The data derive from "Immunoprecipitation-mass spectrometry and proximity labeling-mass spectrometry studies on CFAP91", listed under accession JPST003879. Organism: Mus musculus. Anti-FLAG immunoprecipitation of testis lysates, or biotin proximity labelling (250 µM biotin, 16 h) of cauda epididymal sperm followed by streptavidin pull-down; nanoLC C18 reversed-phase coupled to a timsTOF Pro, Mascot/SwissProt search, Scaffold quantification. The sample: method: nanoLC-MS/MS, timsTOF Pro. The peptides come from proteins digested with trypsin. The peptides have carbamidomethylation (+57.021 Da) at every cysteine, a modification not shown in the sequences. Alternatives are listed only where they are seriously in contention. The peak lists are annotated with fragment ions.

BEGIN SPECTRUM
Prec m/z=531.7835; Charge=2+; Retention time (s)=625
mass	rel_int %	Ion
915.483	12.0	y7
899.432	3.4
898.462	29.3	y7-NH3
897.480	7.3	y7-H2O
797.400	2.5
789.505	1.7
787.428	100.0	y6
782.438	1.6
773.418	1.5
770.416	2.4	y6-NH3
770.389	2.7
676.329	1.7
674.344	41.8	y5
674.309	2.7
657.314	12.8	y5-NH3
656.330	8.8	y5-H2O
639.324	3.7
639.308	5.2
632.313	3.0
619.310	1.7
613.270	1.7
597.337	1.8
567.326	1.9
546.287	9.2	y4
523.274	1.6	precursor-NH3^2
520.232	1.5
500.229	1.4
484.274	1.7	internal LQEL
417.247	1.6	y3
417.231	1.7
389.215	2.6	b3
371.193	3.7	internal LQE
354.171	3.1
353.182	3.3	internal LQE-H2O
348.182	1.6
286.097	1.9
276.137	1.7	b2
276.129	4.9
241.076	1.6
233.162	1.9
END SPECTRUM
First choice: FQLQELER
Certainty: 99%
Formula: C47H75N13O15
Matched intensity: 81%
Protein: Reproductive homeobox 8 (Rhox8, Q6VSS7)
Species: Mus musculus
Precursor neutral mass: 1061.552 Da